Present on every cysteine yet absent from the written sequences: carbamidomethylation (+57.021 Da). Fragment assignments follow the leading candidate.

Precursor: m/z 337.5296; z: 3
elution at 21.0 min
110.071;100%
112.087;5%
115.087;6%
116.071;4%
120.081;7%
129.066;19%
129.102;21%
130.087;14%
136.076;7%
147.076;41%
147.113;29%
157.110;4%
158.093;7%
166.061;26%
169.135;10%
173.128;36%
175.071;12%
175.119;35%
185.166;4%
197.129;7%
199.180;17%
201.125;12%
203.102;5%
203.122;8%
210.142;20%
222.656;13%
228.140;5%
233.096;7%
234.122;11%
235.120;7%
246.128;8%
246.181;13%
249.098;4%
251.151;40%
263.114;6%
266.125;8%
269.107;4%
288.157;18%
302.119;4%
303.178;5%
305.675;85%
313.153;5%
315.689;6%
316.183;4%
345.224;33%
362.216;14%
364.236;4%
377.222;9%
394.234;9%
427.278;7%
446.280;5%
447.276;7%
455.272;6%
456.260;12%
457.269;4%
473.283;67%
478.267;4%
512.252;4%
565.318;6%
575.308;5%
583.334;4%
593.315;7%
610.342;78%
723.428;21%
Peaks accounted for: Imm-H (110.07) | y5++ (305.68) | y5+ (610.34) | y4+ (473.28) | a2+ (147.08) | int IH (251.15) | int SL-CO (173.13) | y1+ (175.12) | y3+ (345.22) | y6+ (723.43) | b3+ (288.16) | y6++ (362.22) | y4-NH3+ (456.26) | int SL (201.13) | b2+ (175.07) | int HQ (266.13) | y5-NH3+ (593.32) | y1-NH3+ (158.09) | y4-H2O+ (455.27) | Imm-R-NH3 (112.09) | int LIH (364.24) | y1-H2O+ (157.11)
Candidates, best first:
#1 SSLIHQGIR	99%
Modified residues: none
Molecular formula: C43H75N15O13
Calculated mass: 1009.5669 Da
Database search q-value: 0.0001
Protein match: Cell division cycle protein 20 homolog (CDC20, Q12834)
Observed mass: 1009.567 Da

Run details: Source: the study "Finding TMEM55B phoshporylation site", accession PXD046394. Sample species: Homo sapiens. Sample details: strain: U2OS; material: cells; genotype: TMEM55B wild type-GFP expression (adenovirus); extract: GFP pull-down, gel band, chymotrypsin digest. Instrument: Orbitrap Fusion Lumos (fragmentation by HCD).